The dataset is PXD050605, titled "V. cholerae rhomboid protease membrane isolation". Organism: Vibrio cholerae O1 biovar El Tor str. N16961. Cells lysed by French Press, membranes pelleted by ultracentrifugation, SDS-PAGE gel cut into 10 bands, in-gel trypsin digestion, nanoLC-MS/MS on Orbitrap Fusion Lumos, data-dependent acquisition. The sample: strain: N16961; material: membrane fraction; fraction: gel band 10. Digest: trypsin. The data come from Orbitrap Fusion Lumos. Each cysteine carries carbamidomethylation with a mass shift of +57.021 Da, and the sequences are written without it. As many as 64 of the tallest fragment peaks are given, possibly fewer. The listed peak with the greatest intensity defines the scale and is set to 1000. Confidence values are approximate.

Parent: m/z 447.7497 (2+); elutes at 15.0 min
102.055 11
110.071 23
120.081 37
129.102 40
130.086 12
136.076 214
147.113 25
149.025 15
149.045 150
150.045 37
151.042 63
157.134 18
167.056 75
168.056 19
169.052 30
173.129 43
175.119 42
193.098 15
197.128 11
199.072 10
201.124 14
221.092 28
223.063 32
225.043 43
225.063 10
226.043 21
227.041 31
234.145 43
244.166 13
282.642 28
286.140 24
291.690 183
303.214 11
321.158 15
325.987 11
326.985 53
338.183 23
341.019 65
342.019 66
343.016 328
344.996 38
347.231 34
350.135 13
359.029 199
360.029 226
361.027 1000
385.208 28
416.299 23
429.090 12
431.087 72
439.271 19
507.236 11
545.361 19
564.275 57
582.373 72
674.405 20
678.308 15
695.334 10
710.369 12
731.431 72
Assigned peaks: 147.11 -> y1; 234.15 -> y2; 347.23 -> y3; 545.36 -> y5; 674.41 -> y6; 731.43 -> y7; 221.09 -> b2; 350.14 -> b3; 129.10 -> y1-H2O; 130.09 -> y1-NH3; 193.10 -> a2; 102.06 -> E immonium; 136.08 -> Y immonium
Rank 1: YGEVVISK
Probability: 90%
Chemical formula: C41H67N9O13
Precursor error: -1.1 ppm
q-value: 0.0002
Species: Vibrio cholerae
Measured neutral mass: 893.485 Da
Residues the ladder does not order: none